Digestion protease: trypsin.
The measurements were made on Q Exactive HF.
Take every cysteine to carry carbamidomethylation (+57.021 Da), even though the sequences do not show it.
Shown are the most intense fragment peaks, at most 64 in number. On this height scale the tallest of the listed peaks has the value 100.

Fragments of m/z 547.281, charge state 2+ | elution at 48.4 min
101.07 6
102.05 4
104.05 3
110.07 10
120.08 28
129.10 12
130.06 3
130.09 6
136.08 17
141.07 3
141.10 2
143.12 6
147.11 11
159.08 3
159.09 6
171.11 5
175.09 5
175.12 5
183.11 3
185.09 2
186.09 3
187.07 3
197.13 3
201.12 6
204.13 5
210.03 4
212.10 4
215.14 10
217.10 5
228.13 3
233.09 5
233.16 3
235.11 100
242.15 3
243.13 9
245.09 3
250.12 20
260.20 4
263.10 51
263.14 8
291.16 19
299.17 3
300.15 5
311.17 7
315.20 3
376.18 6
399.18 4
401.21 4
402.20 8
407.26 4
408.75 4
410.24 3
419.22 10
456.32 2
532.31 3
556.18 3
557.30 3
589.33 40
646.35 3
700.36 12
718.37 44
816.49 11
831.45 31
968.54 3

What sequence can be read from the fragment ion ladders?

The precursor ion at m/z 547.281 carries charge 2+, so its neutral mass is 1092.547 Da.

Stepping through the y ions from the C-terminus, beginning from water plus a proton (19.018):
y1 147.11: +128.09 = K
y2 204.13: +57.02 = G
y3 291.16: +87.03 = S
y4 419.22: +128.06 = Q
y5 532.31: +113.09 = L/I
y6 589.33: +57.02 = G
y7 718.37: +129.04 = E
y8 831.45: +113.08 = L/I
Between the last y ion and the whole peptide (MH+): 262.10 = a gap that may be D + F (this step gives no order)

We read the b series from the N-terminus, starting from a proton (1.007):
b2 263.10: +262.09 = a gap that may be D + F, or M + M (this step gives no order)
b3 376.18: +113.08 = L/I

The steps fix (262.09 Da)LEGLQSGK, where a mass stands for residues that they leave open. Mass does not tell L from I, so L stands for either.

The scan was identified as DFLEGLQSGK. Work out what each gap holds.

- DF: calculated 262.095, observed 262.09
The peptide's calculated mass is 1092.545 Da.

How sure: 99%
Fragment matches:
  147.11 y1 +K
  204.13 y2 +G
  291.16 y3 +S
  419.22 y4 +Q
  532.31 y5 +L
  589.33 y6 +G
  718.37 y7 +E
  831.45 y8 +L
  263.10 b2 +DF
  376.18 b3 +L
  129.10 y1-H2O
  130.09 y1-NH3
  401.21 y4-H2O
  402.20 y4-NH3
  700.36 y7-H2O
  245.09 b2-H2O
  235.11 a2
  143.12 internal GL-CO
  159.08 internal EG-CO
  171.11 internal GL
  187.07 internal EG
  215.14 internal LE-CO
  242.15 internal LQ
  243.13 internal LE
  299.17 internal GLQ
  300.15 internal LEG
  101.07 imm Q
  102.05 imm E
  120.08 imm F